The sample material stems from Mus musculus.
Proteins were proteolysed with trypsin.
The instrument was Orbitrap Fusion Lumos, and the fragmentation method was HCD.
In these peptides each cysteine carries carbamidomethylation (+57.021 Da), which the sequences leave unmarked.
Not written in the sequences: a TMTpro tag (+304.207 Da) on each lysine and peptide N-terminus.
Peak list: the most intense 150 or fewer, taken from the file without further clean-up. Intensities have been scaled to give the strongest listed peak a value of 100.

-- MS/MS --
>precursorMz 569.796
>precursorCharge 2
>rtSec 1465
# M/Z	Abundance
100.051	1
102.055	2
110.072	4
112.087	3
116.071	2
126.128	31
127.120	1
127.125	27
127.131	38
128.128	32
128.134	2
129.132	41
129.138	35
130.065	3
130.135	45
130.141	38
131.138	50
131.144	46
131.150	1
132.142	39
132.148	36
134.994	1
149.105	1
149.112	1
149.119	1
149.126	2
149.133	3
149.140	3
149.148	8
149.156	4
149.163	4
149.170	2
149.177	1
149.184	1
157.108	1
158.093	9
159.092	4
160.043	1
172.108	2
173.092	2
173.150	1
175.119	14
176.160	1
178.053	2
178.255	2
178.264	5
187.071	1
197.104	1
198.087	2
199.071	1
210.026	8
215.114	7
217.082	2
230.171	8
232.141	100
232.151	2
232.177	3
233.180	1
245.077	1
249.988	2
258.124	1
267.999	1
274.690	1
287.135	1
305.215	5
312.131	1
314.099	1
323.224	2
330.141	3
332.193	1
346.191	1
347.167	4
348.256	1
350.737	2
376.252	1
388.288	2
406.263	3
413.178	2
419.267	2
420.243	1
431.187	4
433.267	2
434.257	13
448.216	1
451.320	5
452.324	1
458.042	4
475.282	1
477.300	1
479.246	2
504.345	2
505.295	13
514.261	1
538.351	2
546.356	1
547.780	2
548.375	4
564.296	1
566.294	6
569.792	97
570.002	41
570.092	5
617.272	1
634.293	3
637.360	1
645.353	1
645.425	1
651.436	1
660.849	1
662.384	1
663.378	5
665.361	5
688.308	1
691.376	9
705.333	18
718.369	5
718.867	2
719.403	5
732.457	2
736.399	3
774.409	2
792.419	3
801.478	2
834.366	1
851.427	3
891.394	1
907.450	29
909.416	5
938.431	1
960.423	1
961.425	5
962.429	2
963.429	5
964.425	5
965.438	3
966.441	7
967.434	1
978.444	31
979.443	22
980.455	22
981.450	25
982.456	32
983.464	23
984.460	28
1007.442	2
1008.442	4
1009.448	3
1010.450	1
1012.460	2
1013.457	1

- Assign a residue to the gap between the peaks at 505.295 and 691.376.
  The observed gap, 186.081, agrees with the residue mass of tryptophan (W), 186.079.

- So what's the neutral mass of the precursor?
  The m/z less the proton mass (1.00728), all multiplied by 2, is 1137.577 Da.

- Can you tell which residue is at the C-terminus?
  It is arginine (R).

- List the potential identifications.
  EAWTDGR
Estimated confidence: very high

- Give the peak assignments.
  102.055 -> E immonium, 112.087 -> R-NH3 immonium, 126.128 -> reporter, 127.120 -> reporter, 127.125 -> reporter, 127.131 -> reporter, 128.128 -> reporter, 128.134 -> reporter, 129.132 -> reporter, 129.138 -> reporter, 130.135 -> reporter, 130.141 -> reporter, 131.138 -> reporter, 131.144 -> reporter, 131.150 -> reporter, 132.142 -> reporter, 132.148 -> reporter, 157.108 -> y1-H2O, 158.093 -> y1-NH3, 159.092 -> W immonium, 175.119 -> y1, 199.071 -> internal TD-H2O, 215.114 -> y2-NH3, 217.082 -> internal TD, 232.141 -> y2, 258.124 -> internal AW, 305.215 -> intact tag, 330.141 -> y3-NH3, 347.167 -> y3, 406.263 -> a1, 431.187 -> y4-NH3, 434.257 -> b1, 448.216 -> y4, 477.300 -> a2, 505.295 -> b2, 569.792 -> prec^2, 617.272 -> y5-NH3, 634.293 -> y5, 663.378 -> a3, 688.308 -> y6-NH3, 691.376 -> b3, 705.333 -> y6, 774.409 -> b4-H2O, 792.419 -> b4, 907.450 -> b5

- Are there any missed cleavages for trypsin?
  No.

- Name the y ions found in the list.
  y1, y2, y3, y4, y5 and y6.